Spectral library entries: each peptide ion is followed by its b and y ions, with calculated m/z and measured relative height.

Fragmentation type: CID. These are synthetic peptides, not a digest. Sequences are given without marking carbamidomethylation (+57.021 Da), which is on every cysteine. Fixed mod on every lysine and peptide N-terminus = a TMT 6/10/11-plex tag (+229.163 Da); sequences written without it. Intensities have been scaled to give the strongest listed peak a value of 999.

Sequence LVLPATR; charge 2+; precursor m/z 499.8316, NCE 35
175.119	230	y1
276.167	20	y2
343.254	410	b1
347.204	10	y3
442.323	420	b2
444.257	240	y4
555.407	999	b3
557.341	350	y5
652.460	30	b4
656.409	709	y6
723.497	470	b5
824.544	360	b6

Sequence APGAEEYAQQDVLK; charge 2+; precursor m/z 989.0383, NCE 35
301.207	170	b1
376.276	360	y1
455.282	40	b3
489.360	250	y2
526.319	50	b4
588.428	619	y3
655.361	160	b5
703.455	200	y4
784.404	210	b6
831.514	190	y5
838.938	999	y13 2+
947.467	210	b7
959.572	190	y6
1018.504	140	b8
1030.609	290	y7
1146.563	150	b9
1193.673	310	y8
1274.621	90	b10
1322.715	190	y9
1389.648	569	b11
1451.758	100	y10
1488.717	180	b12
1522.795	40	y11
1579.817	40	y12
1601.801	290	b13
1676.869	919	y13

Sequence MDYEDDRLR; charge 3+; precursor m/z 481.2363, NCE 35
175.119	60	y1
222.656	290	y3 2+
280.169	999	y4 2+
288.203	80	y2
337.683	170	y5 2+
361.211	60	b1
402.204	20	y6 2+
444.304	20	y3
476.238	100	b2
483.736	140	y7 2+
541.249	20	y8 2+
577.753	60	b7 2+
634.295	40	b8 2+
639.301	70	b3
768.344	70	b4
883.370	330	b5
998.397	40	b6

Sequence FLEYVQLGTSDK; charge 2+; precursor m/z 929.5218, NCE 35
376.276	869	y1
377.239	420	b1
489.277	30	y7 2+
490.323	310	b2
491.303	160	y2
578.335	200	y3
619.365	799	b3
620.343	190	y9 2+
679.382	200	y4
736.404	999	y5
782.429	829	b4
849.488	599	y6
881.497	839	b5
977.547	480	y7
1009.556	849	b6
1076.615	460	y8
1122.640	569	b7
1179.661	180	b8
1239.678	539	y9
1280.709	110	b9
1367.741	50	b10
1368.721	310	y10
1481.805	240	y11
1482.768	599	b11

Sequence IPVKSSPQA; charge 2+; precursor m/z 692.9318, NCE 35
315.166	230	y3
343.254	370	b1
448.820	50	b4 2+
492.336	40	b5 2+
521.808	160	y8 2+
535.852	150	b6 2+
539.375	20	b3
648.408	180	b8 2+
846.488	50	y6
896.633	20	b4
945.557	10	y7
983.665	10	b5
1042.609	999	y8
1070.697	70	b6

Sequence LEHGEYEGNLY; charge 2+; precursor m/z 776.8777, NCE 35
398.214	10	b5 2+
466.230	20	y4
472.297	30	b2
479.745	30	b6 2+
544.267	60	b7 2+
572.777	80	b8 2+
595.272	10	y5
609.356	50	b3
629.799	999	b9 2+
666.377	10	b4
686.341	589	b10 2+
758.336	20	y6
795.420	70	b5
958.483	70	b6
1081.458	10	y9
1087.526	70	b7
1144.547	20	b8
1258.590	20	b9

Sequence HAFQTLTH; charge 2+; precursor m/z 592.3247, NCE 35
257.124	340	y2
357.200	60	b4 2+
367.229	90	b1
370.208	70	y3
407.724	200	b5 2+
409.214	20	y7 2+
438.266	100	b2
464.266	70	b6 2+
471.256	120	y4
514.790	300	b7 2+
585.335	140	b3
713.393	260	b4
746.383	50	y6
814.441	200	b5
817.420	90	y7
927.525	829	b6
1028.573	999	b7

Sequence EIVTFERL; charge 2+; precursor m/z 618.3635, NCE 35
288.203	480	y2
359.213	669	b1
382.719	40	y6 2+
417.246	70	y3
472.297	529	b2
552.816	819	b7 2+
564.314	150	y4
571.365	719	b3
665.362	280	y5
672.413	629	b4
764.430	519	y6
819.481	420	b5
877.514	589	y7
948.524	999	b6

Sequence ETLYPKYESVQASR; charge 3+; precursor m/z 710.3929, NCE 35
231.127	10	y4 2+
262.151	20	y2
333.188	50	y3
359.213	270	b1
460.260	270	b2
461.247	150	y4
560.315	60	y5
573.345	609	b3
595.863	629	b6 2+
647.347	509	y6
648.859	190	y9 2+
677.395	370	b7 2+
697.385	839	y10 2+
736.408	679	b4
741.916	999	b8 2+
776.390	420	y7
778.917	669	y11 2+
785.432	519	b9 2+
834.966	789	b10 2+
885.983	959	y13 2+
898.995	729	b11 2+
934.514	470	b12 2+
939.453	280	y8
978.030	799	b13 2+
1296.711	20	y9
1393.764	160	y10
1556.827	20	y11

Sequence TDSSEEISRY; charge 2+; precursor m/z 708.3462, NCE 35
331.218	100	b1
338.182	20	y2
425.214	50	y3
446.245	999	b2
533.277	100	b3
538.298	450	y4
617.809	939	b9 2+
620.309	110	b4
667.341	370	y5
749.352	460	b5
796.384	30	y6
878.394	899	b6
883.416	90	y7
970.448	999	y8
991.478	360	b7
1078.510	130	b8
1085.475	150	y9